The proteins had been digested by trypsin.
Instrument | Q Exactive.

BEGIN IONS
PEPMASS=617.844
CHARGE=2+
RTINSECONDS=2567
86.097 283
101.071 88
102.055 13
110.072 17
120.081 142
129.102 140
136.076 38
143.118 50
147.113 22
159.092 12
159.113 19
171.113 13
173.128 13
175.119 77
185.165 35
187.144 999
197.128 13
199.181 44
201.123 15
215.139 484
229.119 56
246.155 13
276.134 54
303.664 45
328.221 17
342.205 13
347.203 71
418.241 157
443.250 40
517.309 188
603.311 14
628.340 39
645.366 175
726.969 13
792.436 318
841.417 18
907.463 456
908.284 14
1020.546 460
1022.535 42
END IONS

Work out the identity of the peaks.
187.14 (a2); 215.14 (b2); 1020.55 (y9); 907.46 (y8); 792.44 (y7); 86.10 (immonium L/I); 517.31 (y5); 645.37 (y6); 418.24 (y4); 120.08 (immonium F); 101.07 (immonium Q); 175.12 (y1); 347.20 (y3); 229.12 (internal-LD); 276.13 (internal-FQ); 143.12 (internal-VA-CO); 443.25 (b4); 628.34 (y6-NH3); 328.22 (b3); 201.12 (internal-LD-CO); 197.13 (b2-H2O); 246.16 (y2); 171.11 (internal-VA); 342.21 (internal-LLD)

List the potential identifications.
TLLDFQVATAR (confidence 99%)